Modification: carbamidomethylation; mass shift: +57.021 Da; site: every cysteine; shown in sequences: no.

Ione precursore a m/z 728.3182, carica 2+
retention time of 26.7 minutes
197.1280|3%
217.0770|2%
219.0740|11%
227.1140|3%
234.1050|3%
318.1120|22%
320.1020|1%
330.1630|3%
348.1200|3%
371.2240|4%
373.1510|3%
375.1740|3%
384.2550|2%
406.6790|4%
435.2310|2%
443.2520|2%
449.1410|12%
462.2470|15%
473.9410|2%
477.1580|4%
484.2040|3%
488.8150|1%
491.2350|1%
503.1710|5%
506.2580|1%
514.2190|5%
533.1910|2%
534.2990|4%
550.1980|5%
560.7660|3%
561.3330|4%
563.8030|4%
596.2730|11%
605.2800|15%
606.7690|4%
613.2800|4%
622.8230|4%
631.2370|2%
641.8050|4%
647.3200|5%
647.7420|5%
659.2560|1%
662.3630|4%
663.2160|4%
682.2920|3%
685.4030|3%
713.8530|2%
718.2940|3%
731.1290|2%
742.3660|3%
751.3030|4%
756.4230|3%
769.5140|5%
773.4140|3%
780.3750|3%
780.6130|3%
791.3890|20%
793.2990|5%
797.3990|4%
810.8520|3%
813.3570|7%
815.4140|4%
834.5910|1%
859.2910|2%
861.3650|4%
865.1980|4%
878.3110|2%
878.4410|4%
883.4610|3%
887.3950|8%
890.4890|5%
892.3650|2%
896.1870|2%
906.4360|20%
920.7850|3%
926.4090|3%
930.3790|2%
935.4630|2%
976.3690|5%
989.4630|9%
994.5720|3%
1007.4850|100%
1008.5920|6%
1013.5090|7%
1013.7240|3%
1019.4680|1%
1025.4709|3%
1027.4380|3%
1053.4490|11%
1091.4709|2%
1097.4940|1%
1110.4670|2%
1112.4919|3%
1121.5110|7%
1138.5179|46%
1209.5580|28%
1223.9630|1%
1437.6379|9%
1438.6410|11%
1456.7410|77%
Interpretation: DMAMTDETVSIDK (confidence 0.99)
Calculated mass: 1454.6269 Da; Precursor mass error: -3.5 ppm; Matched intensity: 48%; Taxon: Periconia digitata
Explained peaks: a2 (219.07), b3 (318.11), int. ETV (330.16), int. MTD (348.12), b4 (449.14), y4 (462.25), int. MTDE (477.16), b5 (550.20), y10-H2O^2 (560.77), y5 (561.33), y11-H2O^2 (596.27), y11^2 (605.28), y6 (662.36), y7-H2O (773.41), y8 (906.44), b9-H2O (976.37), y9-H2O (989.46), y9 (1007.49), y10-NH3 (1121.51), y10 (1138.52), y11 (1209.56)

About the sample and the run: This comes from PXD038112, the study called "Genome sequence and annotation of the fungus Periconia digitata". Sample from Periconia digitata. Digestion of the proteins employed trypsin. For these measurements the instrument was timsTOF Pro.